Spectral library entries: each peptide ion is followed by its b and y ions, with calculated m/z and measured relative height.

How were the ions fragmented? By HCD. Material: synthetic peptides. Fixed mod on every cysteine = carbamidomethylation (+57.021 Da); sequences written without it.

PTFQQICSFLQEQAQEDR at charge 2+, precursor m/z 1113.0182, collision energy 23
175.119 32 (y1)
290.146 12 (y2)
419.188 39 (y3)
474.235 37 (b4)
547.247 39 (y4)
602.293 57 (b5)
715.377 92 (b6)
746.343 41 (y6)
875.385 100 (y7)
875.408 100 (b7)
876.404 24 (y14^2+)
940.434 12 (y15^2+)
962.440 11 (b8)
1003.444 80 (y8)
1013.968 28 (y16^2+)
1109.508 27 (b9)
1116.528 55 (y9)
1222.593 43 (b10)
1350.628 68 (y11)
1350.651 68 (b11)
1510.659 55 (y12)
1607.752 9 (b13)

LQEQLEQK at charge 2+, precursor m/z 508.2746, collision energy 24
147.113 20 (y1)
242.150 53 (b2)
275.171 10 (y2)
371.193 6 (b3)
404.214 9 (y3)
451.733 26 (y7^2+)
499.251 30 (b4)
517.298 6 (y4)
645.357 14 (y5)
774.399 100 (y6)
902.458 15 (y7)

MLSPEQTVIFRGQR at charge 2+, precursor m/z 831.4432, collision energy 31
175.119 57 (y1)
245.132 37 (b2)
332.164 19 (b3)
360.199 26 (y3)
552.817 59 (y9^2+)
665.865 100 (y11^2+)
709.381 75 (y12^2+)
765.923 9 (y13^2+)
776.453 7 (y6)
1302.688 9 (b11)
1487.767 26 (b13)